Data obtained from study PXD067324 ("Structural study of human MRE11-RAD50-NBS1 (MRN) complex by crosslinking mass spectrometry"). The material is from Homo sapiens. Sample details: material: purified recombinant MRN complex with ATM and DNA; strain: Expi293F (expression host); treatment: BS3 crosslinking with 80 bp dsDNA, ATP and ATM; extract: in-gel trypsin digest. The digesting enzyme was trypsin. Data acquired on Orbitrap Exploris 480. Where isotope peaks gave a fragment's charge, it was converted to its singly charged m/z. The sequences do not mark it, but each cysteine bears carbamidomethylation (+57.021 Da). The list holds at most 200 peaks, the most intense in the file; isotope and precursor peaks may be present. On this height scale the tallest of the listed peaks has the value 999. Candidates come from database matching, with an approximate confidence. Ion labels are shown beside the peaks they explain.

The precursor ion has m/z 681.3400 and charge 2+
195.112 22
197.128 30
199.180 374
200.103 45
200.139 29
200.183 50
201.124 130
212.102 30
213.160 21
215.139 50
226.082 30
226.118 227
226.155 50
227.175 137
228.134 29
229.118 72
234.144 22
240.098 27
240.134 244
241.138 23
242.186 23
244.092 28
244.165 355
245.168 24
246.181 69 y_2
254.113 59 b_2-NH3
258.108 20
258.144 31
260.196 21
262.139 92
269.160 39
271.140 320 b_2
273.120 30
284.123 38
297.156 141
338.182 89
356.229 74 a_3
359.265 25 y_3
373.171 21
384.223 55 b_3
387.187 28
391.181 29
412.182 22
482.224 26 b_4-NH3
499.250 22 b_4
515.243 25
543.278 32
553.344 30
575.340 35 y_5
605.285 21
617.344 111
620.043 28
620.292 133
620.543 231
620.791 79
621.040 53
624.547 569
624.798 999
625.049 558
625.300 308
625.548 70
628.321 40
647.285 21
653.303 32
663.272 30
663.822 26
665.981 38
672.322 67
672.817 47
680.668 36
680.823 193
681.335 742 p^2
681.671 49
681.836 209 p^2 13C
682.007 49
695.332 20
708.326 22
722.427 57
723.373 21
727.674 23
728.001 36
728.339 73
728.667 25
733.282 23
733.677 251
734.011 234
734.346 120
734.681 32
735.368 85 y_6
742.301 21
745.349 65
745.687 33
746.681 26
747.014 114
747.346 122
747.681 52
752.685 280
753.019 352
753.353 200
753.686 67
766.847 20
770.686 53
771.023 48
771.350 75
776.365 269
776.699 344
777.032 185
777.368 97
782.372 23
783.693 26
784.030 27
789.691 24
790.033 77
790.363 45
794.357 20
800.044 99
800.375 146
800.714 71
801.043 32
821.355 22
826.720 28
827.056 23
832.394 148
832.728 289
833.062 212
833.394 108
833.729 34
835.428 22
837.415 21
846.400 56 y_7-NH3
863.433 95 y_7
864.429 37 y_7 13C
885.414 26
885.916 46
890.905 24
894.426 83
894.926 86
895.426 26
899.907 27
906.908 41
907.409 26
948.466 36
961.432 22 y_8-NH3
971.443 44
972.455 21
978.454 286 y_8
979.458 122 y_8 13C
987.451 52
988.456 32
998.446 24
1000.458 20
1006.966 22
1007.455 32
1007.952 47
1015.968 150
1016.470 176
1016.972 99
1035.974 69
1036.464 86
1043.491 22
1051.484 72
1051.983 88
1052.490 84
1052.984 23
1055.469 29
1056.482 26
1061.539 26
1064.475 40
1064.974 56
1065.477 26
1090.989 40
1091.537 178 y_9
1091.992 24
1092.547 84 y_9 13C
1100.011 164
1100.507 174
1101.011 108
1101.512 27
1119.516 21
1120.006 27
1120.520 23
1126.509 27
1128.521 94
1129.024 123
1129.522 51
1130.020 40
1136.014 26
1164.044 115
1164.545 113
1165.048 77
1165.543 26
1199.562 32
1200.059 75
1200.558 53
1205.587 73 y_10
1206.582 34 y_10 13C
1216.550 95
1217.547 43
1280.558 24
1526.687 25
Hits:
1) K[+27.9949]NIDQCSEIVK: tentative, 40%
Neutral mass: 1360.665 Da